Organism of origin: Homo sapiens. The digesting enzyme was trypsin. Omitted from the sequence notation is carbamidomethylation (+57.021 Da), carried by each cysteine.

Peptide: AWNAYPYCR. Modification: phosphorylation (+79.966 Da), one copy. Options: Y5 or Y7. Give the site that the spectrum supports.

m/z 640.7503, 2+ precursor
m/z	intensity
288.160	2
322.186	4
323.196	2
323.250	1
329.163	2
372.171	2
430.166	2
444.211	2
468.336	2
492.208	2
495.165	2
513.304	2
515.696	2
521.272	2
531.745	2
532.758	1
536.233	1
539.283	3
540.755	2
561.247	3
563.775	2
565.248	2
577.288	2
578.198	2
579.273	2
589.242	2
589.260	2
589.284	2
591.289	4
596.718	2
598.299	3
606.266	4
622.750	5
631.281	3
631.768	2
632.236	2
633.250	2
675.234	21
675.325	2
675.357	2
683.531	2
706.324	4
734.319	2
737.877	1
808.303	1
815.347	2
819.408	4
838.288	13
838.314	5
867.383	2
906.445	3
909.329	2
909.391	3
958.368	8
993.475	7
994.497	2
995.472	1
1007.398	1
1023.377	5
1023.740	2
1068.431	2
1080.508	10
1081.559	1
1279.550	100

The observation of b5 at 606.266 and y4 at 675.234 is consistent with Y7 and inconsistent with Y5. The modification is assigned to Y7: AWNAYPY[+79.9663]CR.

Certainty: 99%
Peak labels: b3 372.171, b5-NH3 589.242, y8-NH3 2+ 596.718, b5 606.266, parent-NH3 2+ 632.236, y4 675.234, y5 838.288, y6 909.329, y7 1023.377